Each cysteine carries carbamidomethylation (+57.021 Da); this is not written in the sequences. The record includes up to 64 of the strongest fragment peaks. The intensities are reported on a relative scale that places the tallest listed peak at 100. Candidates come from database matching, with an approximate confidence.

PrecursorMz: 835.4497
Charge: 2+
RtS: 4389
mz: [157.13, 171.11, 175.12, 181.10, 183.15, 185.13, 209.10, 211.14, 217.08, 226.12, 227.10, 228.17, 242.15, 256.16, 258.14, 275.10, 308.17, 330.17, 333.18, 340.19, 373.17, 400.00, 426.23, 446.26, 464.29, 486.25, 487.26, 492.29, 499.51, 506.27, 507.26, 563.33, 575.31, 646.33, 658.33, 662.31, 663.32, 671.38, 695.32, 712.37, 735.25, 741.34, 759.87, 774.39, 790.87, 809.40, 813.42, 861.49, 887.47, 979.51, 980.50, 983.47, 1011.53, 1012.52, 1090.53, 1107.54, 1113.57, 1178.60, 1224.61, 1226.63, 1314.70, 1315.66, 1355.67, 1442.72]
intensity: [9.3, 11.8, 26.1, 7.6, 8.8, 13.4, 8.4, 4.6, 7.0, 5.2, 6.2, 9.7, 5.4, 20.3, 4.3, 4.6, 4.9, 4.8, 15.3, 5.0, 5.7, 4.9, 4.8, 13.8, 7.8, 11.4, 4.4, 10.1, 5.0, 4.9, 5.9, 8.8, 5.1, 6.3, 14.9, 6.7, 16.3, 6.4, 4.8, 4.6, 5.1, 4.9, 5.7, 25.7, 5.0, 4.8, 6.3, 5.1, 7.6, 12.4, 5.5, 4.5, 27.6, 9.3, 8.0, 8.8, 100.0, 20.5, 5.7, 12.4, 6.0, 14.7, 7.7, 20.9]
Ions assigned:
- 333.18: y3 +GEK
- 446.26: y4 +I
- 575.31: y5 +E
- 646.33: y6 +A
- 809.40: y7 +Y
- 979.51: y9 +GI
- 1178.60: y11 +AQ
- 1315.66: y12 +H
- 658.33: y12²⁺
- 185.13: b2 +AL
- 256.16: b3 +A
- 492.29: b5 +VH
- 563.33: b6 +A
- 861.49: b9 +QGI
- 258.14: y2-H2O
- 157.13: a2
- 228.17: a3
- 308.17: internal AVH
Suggested sequence: ALAVHAQGIYAEIGEK [confident]
Modifications: none; Chemical formula: C75H120N20O23; Bonds covered: 11 of 15; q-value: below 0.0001; Organism: Cupriavidus metallidurans; Measured neutral mass: 1668.885 Da

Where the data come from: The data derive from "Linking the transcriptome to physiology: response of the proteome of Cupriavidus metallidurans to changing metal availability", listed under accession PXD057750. Organism: Cupriavidus metallidurans CH34. Recorded for this sample: medium: Tris-buffered mineral salt medium with sodium gluconate. The sample was digested using trypsin. Spectra were acquired by HCD fragmentation; the instrument was Orbitrap Exploris 480.